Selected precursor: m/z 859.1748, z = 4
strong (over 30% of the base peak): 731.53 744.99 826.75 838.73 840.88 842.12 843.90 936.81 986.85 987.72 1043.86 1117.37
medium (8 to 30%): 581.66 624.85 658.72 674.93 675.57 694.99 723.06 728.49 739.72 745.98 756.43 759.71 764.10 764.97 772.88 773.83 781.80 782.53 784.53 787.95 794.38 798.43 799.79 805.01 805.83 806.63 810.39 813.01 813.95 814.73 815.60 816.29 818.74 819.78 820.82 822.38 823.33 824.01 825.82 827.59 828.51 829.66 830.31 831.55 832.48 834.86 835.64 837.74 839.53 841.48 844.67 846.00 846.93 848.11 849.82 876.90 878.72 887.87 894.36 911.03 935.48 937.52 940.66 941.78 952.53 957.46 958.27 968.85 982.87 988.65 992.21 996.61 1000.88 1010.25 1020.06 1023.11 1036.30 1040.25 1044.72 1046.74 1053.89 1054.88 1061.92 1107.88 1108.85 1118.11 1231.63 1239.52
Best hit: RSENGVISNPFFLTPEESVYEAEALMGKYR, 0.90
PTMs: none; Error: +1.2 ppm; Matched intensity: 17%; Backbone bonds with an ion: 7 of 29; Source protein: Inosine-5'-monophosphate dehydrogenase (guaB, P65169); Taxon: Staphylococcus aureus
What each peak is:
838.73 y7
936.81 y16^2+
1043.86 y18^2+
1117.37 y19^2+
1239.52 y21^2+
826.75 y21^3+
1054.88 b10
731.53 b13^2+

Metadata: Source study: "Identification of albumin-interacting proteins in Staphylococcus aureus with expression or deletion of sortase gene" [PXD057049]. organism=Staphylococcus aureus. Conditions of this sample: genotype: srtA deletion; treatment: albumin bait; extract: albumin pull-down. The digestion used trypsin. Acquisition: CID on LTQ Orbitrap Elite. MS2 resolution: low (0.5 m/z tolerance).